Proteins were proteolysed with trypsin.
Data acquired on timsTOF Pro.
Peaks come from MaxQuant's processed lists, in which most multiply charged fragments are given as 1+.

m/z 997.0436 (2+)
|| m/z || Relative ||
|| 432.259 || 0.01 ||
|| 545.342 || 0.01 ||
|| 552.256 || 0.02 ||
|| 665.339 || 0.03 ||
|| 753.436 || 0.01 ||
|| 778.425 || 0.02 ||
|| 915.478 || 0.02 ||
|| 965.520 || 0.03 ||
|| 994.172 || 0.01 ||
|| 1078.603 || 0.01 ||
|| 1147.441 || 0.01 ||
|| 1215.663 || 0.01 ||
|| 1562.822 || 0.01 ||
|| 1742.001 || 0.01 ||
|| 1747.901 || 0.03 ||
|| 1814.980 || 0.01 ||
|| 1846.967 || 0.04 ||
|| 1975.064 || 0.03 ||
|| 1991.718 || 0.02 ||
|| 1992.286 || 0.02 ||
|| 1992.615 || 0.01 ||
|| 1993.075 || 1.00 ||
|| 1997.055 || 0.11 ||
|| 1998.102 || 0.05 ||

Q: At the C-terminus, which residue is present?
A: Lysine, K.

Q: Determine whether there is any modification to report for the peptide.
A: No modification to report.

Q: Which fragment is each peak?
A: 1993.075 prec, 1846.967 b15, 1747.901 b14, 665.339 b5, 965.520 y8, 778.425 b6, 552.256 b4, 915.478 b7, 1215.663 y10, 432.259 y3, 753.436 y6, 545.342 y4, 1078.603 y9

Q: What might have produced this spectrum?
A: HDWLILHIPDAHLWVK (0.99)

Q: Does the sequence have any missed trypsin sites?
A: No site was missed.

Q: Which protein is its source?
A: Small ribosomal subunit protein mS29 (Dap3, Q9ER88), residues 141 to 156.